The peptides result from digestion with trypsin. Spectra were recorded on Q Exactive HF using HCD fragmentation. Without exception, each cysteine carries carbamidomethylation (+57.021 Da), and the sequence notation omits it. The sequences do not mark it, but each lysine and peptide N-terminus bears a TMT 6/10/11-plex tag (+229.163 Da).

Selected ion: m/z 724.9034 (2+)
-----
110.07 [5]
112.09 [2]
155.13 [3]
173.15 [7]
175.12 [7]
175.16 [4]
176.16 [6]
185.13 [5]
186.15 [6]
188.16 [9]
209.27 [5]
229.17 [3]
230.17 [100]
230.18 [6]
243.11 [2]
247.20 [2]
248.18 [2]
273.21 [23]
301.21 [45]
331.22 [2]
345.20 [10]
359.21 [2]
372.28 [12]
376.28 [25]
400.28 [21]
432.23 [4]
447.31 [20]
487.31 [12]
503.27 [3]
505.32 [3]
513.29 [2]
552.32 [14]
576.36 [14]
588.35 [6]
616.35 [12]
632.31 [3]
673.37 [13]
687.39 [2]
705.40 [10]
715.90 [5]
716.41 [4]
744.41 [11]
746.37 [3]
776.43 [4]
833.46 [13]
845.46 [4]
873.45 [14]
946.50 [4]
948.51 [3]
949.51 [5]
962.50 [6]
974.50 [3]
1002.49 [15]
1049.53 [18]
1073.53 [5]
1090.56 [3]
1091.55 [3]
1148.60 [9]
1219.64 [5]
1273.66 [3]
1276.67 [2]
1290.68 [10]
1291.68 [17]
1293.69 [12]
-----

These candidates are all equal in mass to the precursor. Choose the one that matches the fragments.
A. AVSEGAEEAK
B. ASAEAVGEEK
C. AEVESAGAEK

A, which is AVSEGAEEAK. Matched b and y ions stand at 18 for A, 5 for B and 7 for C.

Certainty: 99%
What each peak is: intact tag 230.17; b1 301.21; y1 376.28; a1 273.21; b2 400.28; y2 447.31; y8 1049.53; b8 1002.49; y3 576.36; b7 873.45; b5 673.37; y6 833.46; b3 487.31; b4 616.35; a2 372.28; b6 744.41; y4 705.40; y9 1148.60; y7 962.50; a4 588.35; parent-18^2 715.90; b9 1073.53; a7 845.46; y5 776.43; a6 716.41; a8 974.50; y4-18 687.39